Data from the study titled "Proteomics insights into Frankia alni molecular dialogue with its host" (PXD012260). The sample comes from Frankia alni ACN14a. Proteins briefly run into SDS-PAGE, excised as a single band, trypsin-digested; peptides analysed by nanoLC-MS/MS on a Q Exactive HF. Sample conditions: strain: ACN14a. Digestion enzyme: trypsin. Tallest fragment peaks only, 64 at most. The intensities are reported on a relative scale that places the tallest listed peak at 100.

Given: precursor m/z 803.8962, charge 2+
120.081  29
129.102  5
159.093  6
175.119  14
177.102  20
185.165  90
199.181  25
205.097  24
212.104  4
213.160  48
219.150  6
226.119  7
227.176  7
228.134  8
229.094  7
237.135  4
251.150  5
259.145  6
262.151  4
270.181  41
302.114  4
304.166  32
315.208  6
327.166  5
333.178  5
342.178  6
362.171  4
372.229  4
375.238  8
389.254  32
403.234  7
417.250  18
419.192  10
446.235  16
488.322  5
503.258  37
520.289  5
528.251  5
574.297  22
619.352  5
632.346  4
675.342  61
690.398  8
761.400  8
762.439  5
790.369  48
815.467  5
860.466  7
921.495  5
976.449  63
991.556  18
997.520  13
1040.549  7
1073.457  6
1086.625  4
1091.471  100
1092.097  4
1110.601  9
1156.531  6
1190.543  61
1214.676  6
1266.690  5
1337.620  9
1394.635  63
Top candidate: LVGFVDWDTAGPSSR [confident]
Modified residues: none
Calculated monoisotopic mass: 1605.7787 Da
Error: -0.5 ppm
Cleavages seen: 12 of 14
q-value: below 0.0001
Source protein: TfxG-like immunity protein against TfxA-like peptides (FRAAL3947, Q0RIS6)
Location: 121-135
Protein's organism: Frankia alni
Observed mass: 1605.778 Da
Order taken from the database: L1-V2, P12-S13
Peak labels: 120.081 [Imm-F], 159.093 [Imm-W], 175.119 [y1+], 177.102 [int GF-CO], 185.165 [a2+], 205.097 [int GF], 213.160 [b2+], 226.119 [int AGP], 262.151 [y2+], 270.181 [b3+], 302.114 [int DW], 304.166 [int VGF], 327.166 [int TAGP], 362.171 [int FVD], 389.254 [a4+], 403.234 [int VGFV], 417.250 [b4+], 419.192 [int GFVD], 446.235 [y4+], 503.258 [y5+], 574.297 [y6+], 675.342 [y7+], 790.369 [y8+], 976.449 [y9+], 1073.457 [y10-H2O+], 1091.471 [y10+], 1190.543 [y11+], 1337.620 [y12+], 1394.635 [y13+]